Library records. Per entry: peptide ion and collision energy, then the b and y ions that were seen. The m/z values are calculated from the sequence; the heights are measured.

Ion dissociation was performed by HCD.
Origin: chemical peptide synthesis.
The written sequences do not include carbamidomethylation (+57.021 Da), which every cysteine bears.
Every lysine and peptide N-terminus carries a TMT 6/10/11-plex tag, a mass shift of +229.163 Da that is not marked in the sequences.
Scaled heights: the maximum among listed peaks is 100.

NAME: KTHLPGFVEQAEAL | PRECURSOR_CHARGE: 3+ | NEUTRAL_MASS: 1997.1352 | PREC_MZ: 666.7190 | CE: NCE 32
132.102	24 "y1";
203.139	28 "y2";
332.182	2 "y3";
344.742	1 "b2++";
403.219	1 "y4";
413.271	18 "b3++";
469.813	57 "b4++";
518.339	2 "b5++";
546.850	19 "b6++";
587.428	3 "b1";
620.384	100 "b7++";
669.919	82 "b8++";
688.476	2 "b2";
734.440	100 "b9++";
798.469	50 "b10++";
825.535	11 "b3";
833.988	23 "b11++";
898.509	15 "b12++";
934.028	1 "b13++";
938.619	20 "b4"
END

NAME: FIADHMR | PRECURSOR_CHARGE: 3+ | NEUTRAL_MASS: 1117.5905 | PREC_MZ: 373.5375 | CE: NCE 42
175.119	55 "y1";
222.113	15 "y3++";
279.626	2 "y4++";
306.159	47 "y2";
377.239	100 "b1";
443.218	32 "y3";
490.323	20 "b2";
558.245	6 "y4";
561.360	4 "b3";
629.282	5 "y5";
676.387	5 "b4"
END

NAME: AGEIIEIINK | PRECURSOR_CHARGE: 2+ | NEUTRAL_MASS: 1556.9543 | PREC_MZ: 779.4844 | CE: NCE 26
301.207	49 "b1";
358.229	13 "b2";
376.276	38 "y1";
487.271	85 "b3";
490.319	95 "y2";
600.355	90 "b4";
603.403	92 "y3";
713.440	78 "b5";
716.487	87 "y4";
842.482	100 "b6";
845.529	92 "y5";
955.566	68 "b7";
958.613	72 "y6";
1068.650	62 "b8";
1071.698	61 "y7";
1182.693	32 "b9";
1200.740	26 "y8";
1257.762	35 "y9"
END

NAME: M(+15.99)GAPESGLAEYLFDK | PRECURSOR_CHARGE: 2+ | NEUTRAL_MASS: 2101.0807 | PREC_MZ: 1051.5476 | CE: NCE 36
376.276	100 "y1";
377.206	9 "b1";
434.227	7 "b2";
491.303	16 "y2";
505.264	15 "b3";
638.371	17 "y3";
731.360	2 "b5";
751.455	9 "y4";
799.419	1 "y12++";
875.413	1 "b7";
914.518	8 "y5";
988.497	1 "b8";
1043.561	5 "y6";
1114.598	5 "y7";
1284.704	2 "y9";
1371.736	2 "y10"
END

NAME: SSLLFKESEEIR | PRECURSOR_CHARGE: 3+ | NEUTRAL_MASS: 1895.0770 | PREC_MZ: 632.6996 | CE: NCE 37
175.119	70 "y1";
288.203	100 "y2";
317.202	15 "b1";
404.234	11 "b2";
417.246	13 "y3";
517.318	22 "b3";
546.288	3 "y4";
560.314	4 "y7++";
567.868	19 "b6++";
630.402	23 "b4";
633.848	7 "y8++";
675.905	12 "b8++";
690.390	8 "y9++";
740.427	46 "b9++";
746.932	7 "y10++";
762.363	8 "y6";
790.448	16 "y11++";
804.948	90 "b10++";
861.490	27 "b11++";
1119.621	3 "y7";
1266.689	3 "y8";
1379.773	2 "y9"
END

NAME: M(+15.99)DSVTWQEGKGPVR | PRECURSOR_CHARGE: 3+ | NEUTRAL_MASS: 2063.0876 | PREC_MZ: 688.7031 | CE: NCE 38
175.119	97 "y1";
274.187	2 "y2";
371.240	14 "y3";
377.206	8 "b1";
393.263	4 "y5++";
421.774	100 "y6++";
486.295	9 "y7++";
492.233	9 "b2";
550.325	11 "y8++";
579.265	10 "b3";
643.364	62 "y9++";
678.333	15 "b4";
693.888	31 "y10++";
743.422	21 "y11++";
779.381	11 "b5";
786.938	77 "y12++";
842.541	21 "y6";
844.452	35 "y13++";
847.435	3 "b11++";
965.460	3 "b6";
971.584	16 "y7";
1099.642	10 "y8";
1285.721	6 "y9";
1386.769	7 "y10";
1687.896	2 "y13"
END

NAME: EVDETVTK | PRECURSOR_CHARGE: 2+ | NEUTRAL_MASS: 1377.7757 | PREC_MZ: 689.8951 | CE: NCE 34
359.213	81 "b1";
376.276	66 "y1";
458.281	40 "b2";
477.323	54 "y2";
573.308	100 "b3";
576.392	20 "y3";
677.440	39 "y4";
702.351	43 "b4";
803.398	33 "b5";
806.482	76 "y5";
902.467	39 "b6";
921.509	40 "y6";
1003.515	21 "b7";
1020.577	31 "y7"
END

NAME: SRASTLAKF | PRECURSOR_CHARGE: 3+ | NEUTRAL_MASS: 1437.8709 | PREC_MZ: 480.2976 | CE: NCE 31
166.086	14 "y1";
237.155	12 "b2++";
316.190	6 "b4++";
366.714	14 "b5++";
423.256	13 "b6++";
458.774	17 "b7++";
523.344	59 "y2";
544.340	4 "b3";
594.381	100 "y3";
637.403	4 "b8++";
707.465	37 "y4";
732.420	7 "b5";
808.513	11 "y5";
845.504	8 "b6";
895.545	8 "y6";
916.541	17 "b7";
966.582	10 "y7"
END

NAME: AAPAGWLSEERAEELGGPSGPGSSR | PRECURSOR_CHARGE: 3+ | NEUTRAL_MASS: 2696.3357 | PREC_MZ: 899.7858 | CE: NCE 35
175.119	31 "y1";
262.151	7 "y2";
301.207	100 "b1";
349.183	4 "y3";
372.244	93 "b2";
372.685	1 "y8++";
406.204	2 "y4";
469.297	3 "b3";
503.257	21 "y5";
540.334	17 "b4";
560.279	17 "y6";
597.356	45 "b5";
615.291	2 "y13++";
647.311	7 "y7";
699.372	12 "b11++";
728.861	26 "y15++";
734.891	3 "b12++";
744.363	19 "y8";
783.435	38 "b6";
793.382	39 "y16++";
799.412	15 "b13++";
801.385	19 "y9";
857.903	4 "y17++";
858.406	54 "y10";
863.934	25 "b14++";
896.519	23 "b7";
901.419	9 "y18++";
920.476	8 "b15++";
948.986	10 "b16++";
957.961	7 "y19++";
971.490	44 "y11";
977.497	23 "b17++";
983.551	11 "b8";
1026.023	1 "b18++";
1051.001	4 "y20++";
1069.539	11 "b19++";
1079.512	12 "y21++";
1098.050	14 "b20++";
1100.533	32 "y12";
1112.594	17 "b9";
1115.030	9 "y22++";
1146.577	3 "b21++";
1163.557	75 "y23++";
1175.087	4 "b22++";
1199.075	29 "y24++";
1218.603	2 "b23++";
1229.576	17 "y13";
1241.636	9 "b10";
1262.119	19 "b24++";
1300.613	35 "y14";
1456.714	2 "y15"
END